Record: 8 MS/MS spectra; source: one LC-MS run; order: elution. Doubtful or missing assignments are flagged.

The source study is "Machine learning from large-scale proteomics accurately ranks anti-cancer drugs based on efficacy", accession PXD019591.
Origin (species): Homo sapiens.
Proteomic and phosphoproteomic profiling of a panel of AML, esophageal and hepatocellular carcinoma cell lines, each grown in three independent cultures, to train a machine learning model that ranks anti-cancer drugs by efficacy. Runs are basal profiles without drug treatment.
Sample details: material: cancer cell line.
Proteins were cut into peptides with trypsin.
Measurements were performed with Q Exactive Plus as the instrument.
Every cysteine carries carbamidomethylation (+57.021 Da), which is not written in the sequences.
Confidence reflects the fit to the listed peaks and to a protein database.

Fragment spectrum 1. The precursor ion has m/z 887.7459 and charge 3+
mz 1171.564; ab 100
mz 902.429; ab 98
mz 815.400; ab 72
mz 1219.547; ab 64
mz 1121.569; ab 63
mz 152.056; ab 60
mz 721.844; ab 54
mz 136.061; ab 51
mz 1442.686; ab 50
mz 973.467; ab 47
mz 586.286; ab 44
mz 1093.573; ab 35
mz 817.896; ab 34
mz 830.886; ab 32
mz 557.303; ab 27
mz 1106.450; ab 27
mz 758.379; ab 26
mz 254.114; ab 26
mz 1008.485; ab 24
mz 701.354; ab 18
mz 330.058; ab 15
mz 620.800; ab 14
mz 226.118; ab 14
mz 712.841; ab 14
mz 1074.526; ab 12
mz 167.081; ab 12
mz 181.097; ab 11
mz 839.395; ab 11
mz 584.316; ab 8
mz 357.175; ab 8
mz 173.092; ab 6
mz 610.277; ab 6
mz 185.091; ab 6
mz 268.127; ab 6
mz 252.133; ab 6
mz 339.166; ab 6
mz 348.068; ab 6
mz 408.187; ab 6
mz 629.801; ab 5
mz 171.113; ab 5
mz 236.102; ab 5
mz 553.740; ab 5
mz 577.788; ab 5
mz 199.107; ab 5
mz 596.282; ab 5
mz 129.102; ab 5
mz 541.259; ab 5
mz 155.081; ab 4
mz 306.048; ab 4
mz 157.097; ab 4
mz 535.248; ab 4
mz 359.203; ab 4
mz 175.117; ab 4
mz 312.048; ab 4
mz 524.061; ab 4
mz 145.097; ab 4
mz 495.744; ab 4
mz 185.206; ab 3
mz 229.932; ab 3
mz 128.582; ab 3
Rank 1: ATASPRPS[Phospho]SGNIPSSPTASGGGSPTSPR
Match probability: 50%
Other possibilities: ATASPRPSS[Phospho]GNIPSSPTASGGGSPTSPR 35%; ATAS[Phospho]PRPSSGNIPSSPTASGGGSPTSPR 15%
Protein: Bridging integrator 2 (BIN2, Q9UBW5)
Peak annotations (top candidate): y13 (1171.564); y10 (902.429); y9 (815.400); b12 (1219.547); b12-98 (1121.569); y16^2 (721.844); y16 (1442.686); y11 (973.467); y13^2 (586.286); y5 (557.303); b11 (1106.450); y8 (758.379); b11-98 (1008.485); y7 (701.354); y14-18^2 (620.800); b3-18 (226.118); y16-18^2 (712.841); y12 (1074.526); internal-SP-18 (167.081); internal-PT-18 (181.097); b6 (584.316); internal-TASP (357.175); b2 (173.092); b12^2 (610.277); internal-SP (185.091); y14^2 (629.801); internal-PT-28 (171.113); b11^2 (553.740); internal-PT (199.107); internal-PSSPTA (541.259); b2-18 (155.081); internal-SP-28 (157.097); y3 (359.203); y1 (175.117); a2 (145.097)

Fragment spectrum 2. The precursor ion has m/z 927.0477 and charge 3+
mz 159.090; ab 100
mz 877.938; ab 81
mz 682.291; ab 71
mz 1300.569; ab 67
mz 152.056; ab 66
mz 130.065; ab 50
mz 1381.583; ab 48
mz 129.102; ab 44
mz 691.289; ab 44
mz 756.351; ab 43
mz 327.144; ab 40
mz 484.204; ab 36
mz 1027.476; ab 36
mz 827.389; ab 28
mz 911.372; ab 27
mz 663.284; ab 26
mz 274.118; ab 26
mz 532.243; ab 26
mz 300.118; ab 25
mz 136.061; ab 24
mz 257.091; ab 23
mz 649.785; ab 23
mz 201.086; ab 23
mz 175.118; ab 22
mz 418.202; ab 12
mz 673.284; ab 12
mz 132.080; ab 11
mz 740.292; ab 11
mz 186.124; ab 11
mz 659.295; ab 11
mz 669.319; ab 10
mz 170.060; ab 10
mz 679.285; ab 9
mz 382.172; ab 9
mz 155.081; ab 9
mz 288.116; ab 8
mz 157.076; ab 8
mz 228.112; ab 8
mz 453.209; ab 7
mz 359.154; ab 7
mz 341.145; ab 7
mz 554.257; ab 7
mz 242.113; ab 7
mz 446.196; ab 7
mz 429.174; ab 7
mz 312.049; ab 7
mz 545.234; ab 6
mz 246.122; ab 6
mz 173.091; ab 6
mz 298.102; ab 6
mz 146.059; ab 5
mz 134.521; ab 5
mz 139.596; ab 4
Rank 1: unknown

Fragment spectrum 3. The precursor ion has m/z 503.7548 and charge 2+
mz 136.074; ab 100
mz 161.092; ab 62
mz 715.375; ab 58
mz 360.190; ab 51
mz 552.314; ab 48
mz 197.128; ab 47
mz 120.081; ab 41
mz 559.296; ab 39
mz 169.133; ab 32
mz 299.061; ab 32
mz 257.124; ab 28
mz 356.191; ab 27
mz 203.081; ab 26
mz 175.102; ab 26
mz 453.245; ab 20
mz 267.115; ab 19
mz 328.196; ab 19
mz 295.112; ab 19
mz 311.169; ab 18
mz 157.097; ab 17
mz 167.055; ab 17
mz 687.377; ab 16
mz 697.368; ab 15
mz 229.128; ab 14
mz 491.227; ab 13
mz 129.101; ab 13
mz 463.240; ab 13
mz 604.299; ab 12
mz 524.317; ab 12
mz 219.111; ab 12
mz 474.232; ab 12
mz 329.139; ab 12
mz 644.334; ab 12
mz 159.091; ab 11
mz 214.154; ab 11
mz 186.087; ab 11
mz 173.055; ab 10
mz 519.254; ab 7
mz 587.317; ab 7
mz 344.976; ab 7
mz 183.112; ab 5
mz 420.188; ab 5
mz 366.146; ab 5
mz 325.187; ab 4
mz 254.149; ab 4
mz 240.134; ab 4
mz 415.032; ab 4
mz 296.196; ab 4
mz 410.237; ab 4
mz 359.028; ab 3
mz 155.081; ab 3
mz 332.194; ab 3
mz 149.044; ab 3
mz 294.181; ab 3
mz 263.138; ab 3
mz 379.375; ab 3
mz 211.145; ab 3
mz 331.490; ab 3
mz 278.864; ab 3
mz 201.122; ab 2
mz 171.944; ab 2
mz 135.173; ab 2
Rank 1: not identified

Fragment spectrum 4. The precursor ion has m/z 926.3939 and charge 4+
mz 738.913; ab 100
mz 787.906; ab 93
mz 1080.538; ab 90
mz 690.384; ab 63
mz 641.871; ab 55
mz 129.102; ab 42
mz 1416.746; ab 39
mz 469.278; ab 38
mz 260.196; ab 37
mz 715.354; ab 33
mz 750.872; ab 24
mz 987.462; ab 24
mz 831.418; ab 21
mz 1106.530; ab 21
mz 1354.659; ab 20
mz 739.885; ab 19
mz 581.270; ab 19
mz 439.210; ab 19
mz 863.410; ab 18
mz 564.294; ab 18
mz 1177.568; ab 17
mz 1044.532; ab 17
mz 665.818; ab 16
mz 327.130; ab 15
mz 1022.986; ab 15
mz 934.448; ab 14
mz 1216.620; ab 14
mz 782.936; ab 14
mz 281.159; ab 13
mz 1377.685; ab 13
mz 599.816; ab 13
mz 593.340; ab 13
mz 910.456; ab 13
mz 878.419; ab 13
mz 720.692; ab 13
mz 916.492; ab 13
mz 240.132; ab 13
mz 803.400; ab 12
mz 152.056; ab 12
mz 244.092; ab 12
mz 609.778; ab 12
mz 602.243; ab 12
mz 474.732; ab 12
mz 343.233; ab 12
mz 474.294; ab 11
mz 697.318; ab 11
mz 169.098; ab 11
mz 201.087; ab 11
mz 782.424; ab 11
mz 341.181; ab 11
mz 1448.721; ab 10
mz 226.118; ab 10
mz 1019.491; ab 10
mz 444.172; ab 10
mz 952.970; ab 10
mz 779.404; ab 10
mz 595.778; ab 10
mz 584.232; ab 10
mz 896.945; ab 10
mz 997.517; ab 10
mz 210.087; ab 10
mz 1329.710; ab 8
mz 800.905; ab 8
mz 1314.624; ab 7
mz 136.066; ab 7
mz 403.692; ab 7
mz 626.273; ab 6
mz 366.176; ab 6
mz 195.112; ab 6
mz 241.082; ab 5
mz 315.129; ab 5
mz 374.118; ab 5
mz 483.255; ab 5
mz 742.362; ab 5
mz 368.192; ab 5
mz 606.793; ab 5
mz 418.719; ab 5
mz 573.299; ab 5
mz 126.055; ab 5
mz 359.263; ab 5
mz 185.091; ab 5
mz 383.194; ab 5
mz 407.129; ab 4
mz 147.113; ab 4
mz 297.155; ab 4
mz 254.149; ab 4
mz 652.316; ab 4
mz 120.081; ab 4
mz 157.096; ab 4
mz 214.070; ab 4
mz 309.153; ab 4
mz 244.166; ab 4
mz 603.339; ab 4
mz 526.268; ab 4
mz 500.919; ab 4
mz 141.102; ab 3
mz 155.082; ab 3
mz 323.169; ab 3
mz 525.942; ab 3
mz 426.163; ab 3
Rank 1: no confident match

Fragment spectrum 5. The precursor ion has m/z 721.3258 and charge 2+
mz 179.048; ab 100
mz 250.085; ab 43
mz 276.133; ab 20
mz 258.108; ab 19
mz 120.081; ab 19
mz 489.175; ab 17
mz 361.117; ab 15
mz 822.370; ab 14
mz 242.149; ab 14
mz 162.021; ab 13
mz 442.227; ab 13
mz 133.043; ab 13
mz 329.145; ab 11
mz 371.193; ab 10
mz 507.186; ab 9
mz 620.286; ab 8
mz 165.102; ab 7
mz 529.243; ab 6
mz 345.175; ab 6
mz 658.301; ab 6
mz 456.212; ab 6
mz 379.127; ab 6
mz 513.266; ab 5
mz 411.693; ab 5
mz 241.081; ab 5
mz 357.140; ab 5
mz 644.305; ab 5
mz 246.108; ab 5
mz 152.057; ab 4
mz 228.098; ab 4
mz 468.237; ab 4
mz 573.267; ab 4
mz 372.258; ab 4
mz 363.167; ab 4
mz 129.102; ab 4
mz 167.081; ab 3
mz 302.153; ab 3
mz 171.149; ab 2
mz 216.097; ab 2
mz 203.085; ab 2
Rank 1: none found

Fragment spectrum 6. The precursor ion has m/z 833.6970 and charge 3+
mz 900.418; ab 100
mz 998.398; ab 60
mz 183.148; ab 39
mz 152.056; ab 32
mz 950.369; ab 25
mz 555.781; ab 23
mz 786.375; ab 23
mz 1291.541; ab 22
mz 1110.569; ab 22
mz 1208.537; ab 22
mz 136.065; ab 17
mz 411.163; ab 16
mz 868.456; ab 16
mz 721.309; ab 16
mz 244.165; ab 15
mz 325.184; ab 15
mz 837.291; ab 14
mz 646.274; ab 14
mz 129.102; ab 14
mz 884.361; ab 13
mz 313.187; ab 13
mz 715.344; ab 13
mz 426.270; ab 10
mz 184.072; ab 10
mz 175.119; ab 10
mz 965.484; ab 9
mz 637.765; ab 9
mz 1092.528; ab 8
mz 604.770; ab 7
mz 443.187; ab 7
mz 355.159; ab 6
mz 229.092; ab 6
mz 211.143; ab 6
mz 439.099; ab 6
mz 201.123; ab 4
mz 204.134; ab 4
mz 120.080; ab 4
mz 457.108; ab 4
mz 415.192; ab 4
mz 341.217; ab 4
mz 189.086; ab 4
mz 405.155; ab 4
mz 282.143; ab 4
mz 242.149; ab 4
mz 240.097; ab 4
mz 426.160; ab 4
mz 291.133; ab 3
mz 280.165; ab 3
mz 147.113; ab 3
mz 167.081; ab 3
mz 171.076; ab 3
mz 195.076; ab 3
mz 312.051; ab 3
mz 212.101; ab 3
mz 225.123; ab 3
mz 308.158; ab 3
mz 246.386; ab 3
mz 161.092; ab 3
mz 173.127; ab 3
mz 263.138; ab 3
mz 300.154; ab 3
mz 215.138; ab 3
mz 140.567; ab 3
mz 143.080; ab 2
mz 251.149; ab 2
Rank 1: TSS[Phospho]ACHILINNPINACELS[Phospho]PK
Match probability: 75%
Other possibilities: TS[Phospho]SACHILINNPINACELS[Phospho]PK 20%
Protein: Centriolar coiled-coil protein of 110 kDa (CCP110, O43303)
Peak annotations (top candidate): y8-98 (900.418); y8 (998.398); internal-PI-28 (183.148); b8 (950.369); y10-98^2 (555.781); y7-98 (786.375); b11 (1291.541); y10-98 (1110.569); y10 (1208.537); y3 (411.163); y2 (244.165); internal-NPI (325.184); b7 (837.291); b11^2 (646.274); y1-18 (129.102); y7 (884.361); y3-98 (313.187); y6-98 (715.344); y4-98 (426.270); b9-98 (965.484); b11-17^2 (637.765); y10^2 (604.770); internal-NN (229.092); internal-PI (211.143); internal-LIN (341.217); b2 (189.086); y1 (147.113); b2-18 (171.076); internal-NP (212.101); a2 (161.092); internal-HI (251.149)

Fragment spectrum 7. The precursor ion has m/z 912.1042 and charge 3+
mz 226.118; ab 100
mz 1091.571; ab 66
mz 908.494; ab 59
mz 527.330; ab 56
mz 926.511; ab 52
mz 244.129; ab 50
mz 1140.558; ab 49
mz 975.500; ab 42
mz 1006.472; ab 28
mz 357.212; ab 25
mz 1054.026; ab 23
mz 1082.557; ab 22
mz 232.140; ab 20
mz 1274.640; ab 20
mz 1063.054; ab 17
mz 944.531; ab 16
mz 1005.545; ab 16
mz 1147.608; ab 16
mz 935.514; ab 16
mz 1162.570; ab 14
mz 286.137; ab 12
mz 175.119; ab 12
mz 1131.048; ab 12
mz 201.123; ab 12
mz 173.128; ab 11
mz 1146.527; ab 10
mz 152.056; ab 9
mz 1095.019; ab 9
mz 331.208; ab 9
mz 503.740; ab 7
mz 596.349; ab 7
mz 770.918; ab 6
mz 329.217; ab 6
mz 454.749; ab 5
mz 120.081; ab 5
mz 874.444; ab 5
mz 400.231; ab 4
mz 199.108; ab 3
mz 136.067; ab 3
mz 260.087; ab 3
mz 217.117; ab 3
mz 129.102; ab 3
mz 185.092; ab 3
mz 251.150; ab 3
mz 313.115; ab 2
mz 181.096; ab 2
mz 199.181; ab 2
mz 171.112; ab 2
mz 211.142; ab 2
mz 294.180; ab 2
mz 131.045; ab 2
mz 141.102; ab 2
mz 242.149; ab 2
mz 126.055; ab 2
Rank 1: not identified

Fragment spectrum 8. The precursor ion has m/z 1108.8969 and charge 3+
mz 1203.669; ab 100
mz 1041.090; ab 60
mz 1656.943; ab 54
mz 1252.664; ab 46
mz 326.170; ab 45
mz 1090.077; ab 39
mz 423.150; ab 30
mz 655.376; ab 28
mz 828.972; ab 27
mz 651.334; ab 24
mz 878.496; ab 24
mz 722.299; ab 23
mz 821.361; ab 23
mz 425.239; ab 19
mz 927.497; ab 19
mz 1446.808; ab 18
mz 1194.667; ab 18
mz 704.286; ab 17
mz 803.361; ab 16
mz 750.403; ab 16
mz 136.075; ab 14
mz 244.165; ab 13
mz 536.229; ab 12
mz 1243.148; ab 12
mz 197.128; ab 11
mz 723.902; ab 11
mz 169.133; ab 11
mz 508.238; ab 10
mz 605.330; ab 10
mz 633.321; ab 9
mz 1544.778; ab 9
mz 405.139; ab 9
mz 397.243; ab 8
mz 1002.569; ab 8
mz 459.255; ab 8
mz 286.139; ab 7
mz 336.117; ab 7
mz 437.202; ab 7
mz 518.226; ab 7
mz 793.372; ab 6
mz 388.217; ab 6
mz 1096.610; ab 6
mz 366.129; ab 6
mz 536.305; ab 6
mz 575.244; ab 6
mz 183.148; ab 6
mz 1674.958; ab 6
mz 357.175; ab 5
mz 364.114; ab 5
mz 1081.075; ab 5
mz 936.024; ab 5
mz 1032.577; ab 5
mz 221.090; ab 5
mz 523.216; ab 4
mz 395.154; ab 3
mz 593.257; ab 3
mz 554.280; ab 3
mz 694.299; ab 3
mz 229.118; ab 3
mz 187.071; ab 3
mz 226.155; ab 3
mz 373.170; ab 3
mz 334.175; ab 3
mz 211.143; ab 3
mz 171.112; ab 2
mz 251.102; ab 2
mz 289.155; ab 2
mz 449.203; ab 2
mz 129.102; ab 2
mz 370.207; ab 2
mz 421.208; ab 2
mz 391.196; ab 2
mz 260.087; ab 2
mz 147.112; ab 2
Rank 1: unidentified